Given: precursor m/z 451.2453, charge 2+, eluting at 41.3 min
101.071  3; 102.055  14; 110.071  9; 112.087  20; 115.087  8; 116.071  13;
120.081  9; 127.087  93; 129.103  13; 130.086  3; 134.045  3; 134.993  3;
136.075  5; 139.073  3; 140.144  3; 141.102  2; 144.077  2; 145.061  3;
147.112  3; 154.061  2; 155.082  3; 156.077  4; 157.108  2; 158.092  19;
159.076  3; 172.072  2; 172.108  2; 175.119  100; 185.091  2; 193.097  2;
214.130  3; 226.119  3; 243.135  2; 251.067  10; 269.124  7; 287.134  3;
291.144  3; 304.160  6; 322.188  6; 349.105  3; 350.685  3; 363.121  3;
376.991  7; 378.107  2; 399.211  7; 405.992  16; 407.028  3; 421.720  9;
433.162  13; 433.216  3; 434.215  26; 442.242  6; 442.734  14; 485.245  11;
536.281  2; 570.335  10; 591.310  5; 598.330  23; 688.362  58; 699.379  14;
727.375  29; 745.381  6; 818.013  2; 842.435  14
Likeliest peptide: (+57.02)-RPSSLER
Conf.: moderate
Observed mass: 900.476 Da
Peak identities:
175.119	y1
688.362	y6
727.375	b6
598.330	b5
112.087	R-NH3 immonium
158.092	y1-NH3
102.055	E immonium
699.379	a6
442.734	precursor-NH3++
485.245	b4
570.335	a5
442.242	precursor-H2O++
304.160	y2
591.310	y5
214.130	b1
287.134	y2-NH3
157.108	y1-H2O
185.091	internal PS
243.135	internal LE

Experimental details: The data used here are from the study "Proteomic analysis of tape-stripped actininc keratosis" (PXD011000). Organism(s): Homo sapiens. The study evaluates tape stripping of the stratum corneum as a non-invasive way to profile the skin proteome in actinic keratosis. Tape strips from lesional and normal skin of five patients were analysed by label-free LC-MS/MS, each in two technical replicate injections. Proteolysis: trypsin. MS2 spectra: HCD, acquired on Q Exactive.